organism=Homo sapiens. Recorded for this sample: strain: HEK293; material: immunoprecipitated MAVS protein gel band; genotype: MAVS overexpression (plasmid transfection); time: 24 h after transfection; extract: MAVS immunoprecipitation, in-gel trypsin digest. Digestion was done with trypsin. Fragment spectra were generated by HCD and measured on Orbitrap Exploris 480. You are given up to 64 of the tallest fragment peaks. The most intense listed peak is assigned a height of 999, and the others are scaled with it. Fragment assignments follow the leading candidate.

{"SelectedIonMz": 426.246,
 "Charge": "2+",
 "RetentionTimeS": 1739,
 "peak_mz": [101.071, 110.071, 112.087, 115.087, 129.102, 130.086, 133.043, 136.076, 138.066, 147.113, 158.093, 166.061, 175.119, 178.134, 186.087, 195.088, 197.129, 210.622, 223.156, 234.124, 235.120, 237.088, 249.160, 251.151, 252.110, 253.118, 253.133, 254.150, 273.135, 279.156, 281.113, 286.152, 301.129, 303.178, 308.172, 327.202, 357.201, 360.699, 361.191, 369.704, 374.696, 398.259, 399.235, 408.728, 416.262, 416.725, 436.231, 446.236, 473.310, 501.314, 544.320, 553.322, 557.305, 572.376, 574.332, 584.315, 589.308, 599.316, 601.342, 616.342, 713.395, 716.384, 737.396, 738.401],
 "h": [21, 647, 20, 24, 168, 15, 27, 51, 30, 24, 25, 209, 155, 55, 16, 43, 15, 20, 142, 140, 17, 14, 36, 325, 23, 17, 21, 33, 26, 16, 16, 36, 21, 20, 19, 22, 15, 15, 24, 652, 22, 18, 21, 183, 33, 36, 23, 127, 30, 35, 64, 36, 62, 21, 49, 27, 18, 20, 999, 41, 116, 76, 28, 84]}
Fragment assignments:
immonium Q: 101.07
immonium H: 110.07
immonium R-NH3: 112.09
y1-NH3: 158.09
y1: 175.12
internal GQ: 186.09
internal HG: 195.09
a2: 223.16
b2: 251.15
y2-NH3: 286.15
y2: 303.18
b3: 308.17
y6-NH3^2+: 361.19
y6^2+: 369.70
y3-NH3: 399.24
y3: 416.26
b4: 436.23
y4: 544.32
y5-NH3: 584.32
y5: 601.34
y6: 738.40
Top hit: LHGQLQR [firm, 99%]
Calculated mass: 850.4773 Da | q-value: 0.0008 | From protein: Exportin-4 (XPO4, Q9C0E2) | Position in protein: 507-513 | Taxon: Homo sapiens | Order not fixed by the main ion series: none